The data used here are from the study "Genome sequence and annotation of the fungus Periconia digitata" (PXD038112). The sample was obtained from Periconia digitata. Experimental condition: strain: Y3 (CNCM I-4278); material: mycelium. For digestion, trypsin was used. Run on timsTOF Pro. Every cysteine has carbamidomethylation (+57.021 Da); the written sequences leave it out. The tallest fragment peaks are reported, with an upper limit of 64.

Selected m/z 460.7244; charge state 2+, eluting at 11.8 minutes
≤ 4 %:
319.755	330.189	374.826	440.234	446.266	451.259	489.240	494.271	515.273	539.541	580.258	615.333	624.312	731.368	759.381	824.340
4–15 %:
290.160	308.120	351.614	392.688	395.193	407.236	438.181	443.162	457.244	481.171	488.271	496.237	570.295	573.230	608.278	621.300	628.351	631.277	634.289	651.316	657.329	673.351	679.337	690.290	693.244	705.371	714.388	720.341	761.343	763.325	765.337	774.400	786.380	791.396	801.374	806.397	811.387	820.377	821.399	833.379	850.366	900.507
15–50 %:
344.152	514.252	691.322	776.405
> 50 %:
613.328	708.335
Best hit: GSYVGIHST
Confidence in the match: 99%
Mods: none
Chemical formula: C40H61N11O14
Error: -6.2 ppm
Intensity explained: 28%
Bond coverage: 6 of 8
Measured neutral mass: 919.434 Da
Specificity: one end was not made by the enzyme
Stretches of unproven order: G1-S2, H7-S8
Ions assigned:
m/z 613.328: y6
m/z 514.252: y5
m/z 776.405: y7
m/z 344.152: y3
m/z 407.236: int. VGIH
m/z 308.120: b3
m/z 457.244: y4
m/z 496.237: y5-H2O
m/z 801.374: b8